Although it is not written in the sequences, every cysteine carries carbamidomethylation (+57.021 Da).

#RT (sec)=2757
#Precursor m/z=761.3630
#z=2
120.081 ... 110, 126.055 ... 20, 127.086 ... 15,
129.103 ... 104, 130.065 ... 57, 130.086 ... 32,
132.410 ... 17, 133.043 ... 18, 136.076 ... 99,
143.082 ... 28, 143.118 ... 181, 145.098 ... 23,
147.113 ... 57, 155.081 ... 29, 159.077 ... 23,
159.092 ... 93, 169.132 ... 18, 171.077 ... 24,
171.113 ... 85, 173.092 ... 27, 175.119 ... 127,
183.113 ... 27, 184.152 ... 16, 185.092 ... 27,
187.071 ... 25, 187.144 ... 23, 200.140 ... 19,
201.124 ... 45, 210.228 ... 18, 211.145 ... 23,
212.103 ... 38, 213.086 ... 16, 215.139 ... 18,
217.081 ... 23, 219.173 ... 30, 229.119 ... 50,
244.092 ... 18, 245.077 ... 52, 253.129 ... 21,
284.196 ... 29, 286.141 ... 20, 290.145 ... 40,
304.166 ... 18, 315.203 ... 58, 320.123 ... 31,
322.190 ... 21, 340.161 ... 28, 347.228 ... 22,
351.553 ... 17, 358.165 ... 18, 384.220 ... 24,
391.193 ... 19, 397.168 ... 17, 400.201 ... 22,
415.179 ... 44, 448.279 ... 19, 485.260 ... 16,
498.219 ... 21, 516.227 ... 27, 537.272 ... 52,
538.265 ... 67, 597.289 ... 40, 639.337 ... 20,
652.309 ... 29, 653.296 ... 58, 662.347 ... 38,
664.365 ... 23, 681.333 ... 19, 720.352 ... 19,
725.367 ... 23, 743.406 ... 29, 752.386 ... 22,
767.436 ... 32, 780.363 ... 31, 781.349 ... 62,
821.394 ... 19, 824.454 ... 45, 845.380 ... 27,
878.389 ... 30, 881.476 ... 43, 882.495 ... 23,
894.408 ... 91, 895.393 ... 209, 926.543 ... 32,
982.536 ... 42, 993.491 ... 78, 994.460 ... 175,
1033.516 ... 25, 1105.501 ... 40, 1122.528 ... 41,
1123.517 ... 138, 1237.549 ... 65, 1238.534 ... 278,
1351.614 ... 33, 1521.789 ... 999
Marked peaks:
175.119	y1 +R
290.145	y2 +N(+0.98)
391.193	y3 +T
538.265	y4 +F
653.296	y5 +D
781.349	y6 +Q
895.393	y7 +N
994.460	y8 +V
1123.517	y9 +E
1238.534	y10 +D
1351.614	y11 +I
171.113	b2 +GL
284.196	b3 +I
1105.501	y9-H2O
143.118	a2
120.081	imm. F
Peptide matches:
1) GLIDEVNQDFTN(+0.98)R	secure, 99%
Modified residues: deamidation on N12
Chemical formula: C64H100N18O25
Error: +0.5 ppm
Share of listed intensity explained: 32%
Bonds covered: 11 of 12
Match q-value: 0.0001
Source protein: Fibrinogen alpha chain (FGA, P02671)
Protein positions: 72-84
Taxon: Homo sapiens
Residues whose order the peaks leave open: G1-L2

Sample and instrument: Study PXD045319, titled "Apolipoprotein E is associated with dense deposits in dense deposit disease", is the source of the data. organism=Homo sapiens. Sample details: material: laser-microdissected glomeruli (FFPE kidney biopsy). Protease: trypsin.